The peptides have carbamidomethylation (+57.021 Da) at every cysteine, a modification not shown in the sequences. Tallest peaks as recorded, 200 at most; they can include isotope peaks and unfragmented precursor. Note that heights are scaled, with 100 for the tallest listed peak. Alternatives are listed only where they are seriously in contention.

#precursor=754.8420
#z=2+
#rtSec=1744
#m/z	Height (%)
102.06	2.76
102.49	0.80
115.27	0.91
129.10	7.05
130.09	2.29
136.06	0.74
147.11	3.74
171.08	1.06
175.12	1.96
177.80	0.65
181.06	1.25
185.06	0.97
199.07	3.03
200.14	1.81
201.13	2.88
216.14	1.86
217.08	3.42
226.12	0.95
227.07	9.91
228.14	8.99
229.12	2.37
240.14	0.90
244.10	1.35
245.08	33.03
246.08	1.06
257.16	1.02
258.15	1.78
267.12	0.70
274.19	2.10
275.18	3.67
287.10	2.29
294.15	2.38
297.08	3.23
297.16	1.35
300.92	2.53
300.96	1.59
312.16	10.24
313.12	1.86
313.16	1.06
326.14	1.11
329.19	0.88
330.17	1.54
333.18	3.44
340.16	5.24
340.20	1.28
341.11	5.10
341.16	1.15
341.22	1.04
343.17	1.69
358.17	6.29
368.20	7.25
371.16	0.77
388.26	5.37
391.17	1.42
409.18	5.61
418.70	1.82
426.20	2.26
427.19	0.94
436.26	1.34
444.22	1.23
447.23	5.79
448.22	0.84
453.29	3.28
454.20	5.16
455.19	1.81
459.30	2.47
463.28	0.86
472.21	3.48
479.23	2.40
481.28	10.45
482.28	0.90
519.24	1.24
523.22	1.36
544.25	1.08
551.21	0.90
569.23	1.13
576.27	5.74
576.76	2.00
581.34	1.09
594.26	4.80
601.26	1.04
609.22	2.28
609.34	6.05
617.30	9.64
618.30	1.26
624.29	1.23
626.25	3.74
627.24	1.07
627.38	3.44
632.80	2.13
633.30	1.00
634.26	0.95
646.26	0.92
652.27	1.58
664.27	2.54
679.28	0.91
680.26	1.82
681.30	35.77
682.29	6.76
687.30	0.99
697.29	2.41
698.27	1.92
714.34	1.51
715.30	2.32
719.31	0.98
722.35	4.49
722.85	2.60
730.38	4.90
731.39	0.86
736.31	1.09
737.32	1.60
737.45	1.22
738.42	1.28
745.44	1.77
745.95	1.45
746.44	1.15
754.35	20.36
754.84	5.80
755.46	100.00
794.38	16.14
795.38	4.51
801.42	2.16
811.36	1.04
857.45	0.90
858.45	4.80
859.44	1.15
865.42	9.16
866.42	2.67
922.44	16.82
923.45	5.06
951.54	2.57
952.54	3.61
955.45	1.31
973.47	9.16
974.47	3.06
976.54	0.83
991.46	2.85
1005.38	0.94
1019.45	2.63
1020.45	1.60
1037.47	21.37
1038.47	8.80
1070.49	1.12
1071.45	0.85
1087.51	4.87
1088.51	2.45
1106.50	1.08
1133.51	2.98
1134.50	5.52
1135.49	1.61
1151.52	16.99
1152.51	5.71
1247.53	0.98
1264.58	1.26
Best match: EDINN(deam)GAISM(ox)NGEK [99%]
Mods: deamidation on N5 and oxidation on M10
Elemental formula: C59H97N17O27S
Monoisotopic mass: 1507.6461 Da
Precursor error: +15.5 ppm
Explained intensity: 54%
Cleavages seen: 11 of 13
Protein match: Tyrosine--tRNA ligase (tyrS, A0A2R8A3N8)
Taxon: Carnobacterium divergens
Peak annotations: 147.11 = y(1), 333.18 = y(3), 447.23 = y(4), 594.26 = y(5), 681.30 = y(6), 794.38 = y(7), 865.42 = y(8), 922.44 = y(9), 1037.47 = y(10), 519.24 = y(10)++, 1151.52 = y(11), 576.27 = y(11)++, 632.80 = y(12)++, 245.08 = b(2), 358.17 = b(3), 472.21 = b(4), 715.30 = b(7), 129.10 = y(1)-H2O, 130.09 = y(1)-NH3, 258.15 = y(2)-H2O, 617.30 = y(6)-CH4SO, 664.27 = y(6)-NH3, 730.38 = y(7)-CH4SO, 801.42 = y(8)-CH4SO, 858.45 = y(9)-CH4SO, 973.47 = y(10)-CH4SO, 1087.51 = y(11)-CH4SO, 1133.51 = y(11)-H2O, 1134.50 = y(11)-NH3, 624.29 = y(12)-NH3++, 227.07 = b(2)-H2O, 340.16 = b(3)-H2O, 454.20 = b(4)-H2O, 569.23 = b(5)-H2O, 626.25 = b(6)-H2O, 697.29 = b(7)-H2O, 698.27 = b(7)-NH3, 811.36 = b(8)-NH3, 102.06 = a(1), 217.08 = a(2), 330.17 = a(3), 444.22 = a(4), 687.30 = a(7), 754.84 = parent++, 200.14 = internal IN-CO, 201.13 = internal IS, 228.14 = internal IN, 229.12 = internal DI, 244.10 = internal N(deam)GA, 287.10 = internal NN(deam)G, 329.19 = internal GAIS, 343.17 = internal DIN, 246.08 = b(2) M+1, 618.30 = y(6)-CH4SO M+1, 627.24 = b(6)-H2O M+1, 633.30 = y(12)++ M+1, 731.39 = y(7)-CH4SO M+1, 795.38 = y(7) M+1, 866.42 = y(8) M+1, 923.45 = y(9) M+1, 974.47 = y(10)-CH4SO M+1, 1038.47 = y(10) M+1, 1088.51 = y(11)-CH4SO M+1, 1152.51 = y(11) M+1

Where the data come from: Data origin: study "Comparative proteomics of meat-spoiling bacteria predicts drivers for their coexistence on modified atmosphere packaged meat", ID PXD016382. Digest: trypsin. Fragmentation was carried out by HCD, with Q Exactive HF-X as the instrument.